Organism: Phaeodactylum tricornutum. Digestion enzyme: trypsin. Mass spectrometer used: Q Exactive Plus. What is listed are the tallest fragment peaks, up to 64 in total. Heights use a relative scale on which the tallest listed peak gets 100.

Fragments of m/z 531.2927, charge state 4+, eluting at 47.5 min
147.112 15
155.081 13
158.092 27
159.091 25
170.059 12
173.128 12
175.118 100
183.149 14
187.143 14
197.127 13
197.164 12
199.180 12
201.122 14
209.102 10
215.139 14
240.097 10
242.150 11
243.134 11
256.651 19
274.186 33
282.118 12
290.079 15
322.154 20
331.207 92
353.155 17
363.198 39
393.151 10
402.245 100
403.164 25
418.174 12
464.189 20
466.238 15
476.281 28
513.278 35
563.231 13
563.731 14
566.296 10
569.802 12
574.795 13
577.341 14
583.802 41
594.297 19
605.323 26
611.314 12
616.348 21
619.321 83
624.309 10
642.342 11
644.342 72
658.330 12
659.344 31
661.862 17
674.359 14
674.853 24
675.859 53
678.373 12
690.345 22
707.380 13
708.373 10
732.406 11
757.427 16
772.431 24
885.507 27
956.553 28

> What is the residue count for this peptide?
19 residues in total.

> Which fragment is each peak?
- 175.118: y1 +R
- 274.186: y2 +V
- 331.207: y3 +G
- 402.245: y4 +A
- 659.344: y6 +EQ
- 772.431: y7 +L
- 885.507: y8 +L
- 956.553: y9 +A
- 418.174: b3 +KC[Carbamidomethyl]E
- 644.342: b5 +LI
- 757.427: b6 +L
- 583.802: b10++
- 619.321: b11++ +A
- 675.859: b12++ +L
- 732.406: b13++ +L
- 158.092: y1-NH3
- 513.278: y5-NH3
- 674.359: y13-H2O++
- 674.853: y13-NH3++
- 574.795: b10-H2O++
- 616.348: a5
- 209.102: int(HA)
- 215.139: int(EL-CO)
- 242.150: int(LQ)
- 243.134: int(EL)
- 282.118: int(GSH)
- 290.079: int(C[Carbamidomethyl]E)
- 353.155: int(GSHA)
- 403.164: int(C[Carbamidomethyl]EL)

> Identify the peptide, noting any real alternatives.
KC[Carbamidomethyl]ELILQGSHALLEQAGVR (almost certain, 99%)